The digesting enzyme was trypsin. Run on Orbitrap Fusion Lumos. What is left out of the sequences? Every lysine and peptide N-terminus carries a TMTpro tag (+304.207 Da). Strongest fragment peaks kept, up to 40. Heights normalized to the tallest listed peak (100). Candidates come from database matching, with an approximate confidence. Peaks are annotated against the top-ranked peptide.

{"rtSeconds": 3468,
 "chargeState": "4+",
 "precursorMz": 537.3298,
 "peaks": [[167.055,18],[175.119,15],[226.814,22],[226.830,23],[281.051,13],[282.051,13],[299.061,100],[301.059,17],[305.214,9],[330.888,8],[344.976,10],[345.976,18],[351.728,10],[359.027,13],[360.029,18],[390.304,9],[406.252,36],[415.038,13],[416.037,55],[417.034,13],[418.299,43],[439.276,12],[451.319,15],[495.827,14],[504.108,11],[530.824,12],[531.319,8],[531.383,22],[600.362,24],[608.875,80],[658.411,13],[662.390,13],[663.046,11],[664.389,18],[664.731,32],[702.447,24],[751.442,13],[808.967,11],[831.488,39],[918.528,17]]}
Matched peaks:
175.12 y1
305.21 tag ion
330.89 y6^3+
390.30 a1
406.25 y8^3+
418.30 b1
439.28 y9^3+
495.83 y6^2+
531.38 b2
600.36 y8-NH3^2+
608.88 y8^2+
658.41 y9^2+
702.45 b4
751.44 y11^2+
831.49 b5
Peptide call: IINGEVPEGLKGRR
Conf.: firm
Runners-up: none
Elemental formula: C82[13C]14H166N24[15N]4O26 | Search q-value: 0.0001 | Measured neutral mass: 2145.290 Da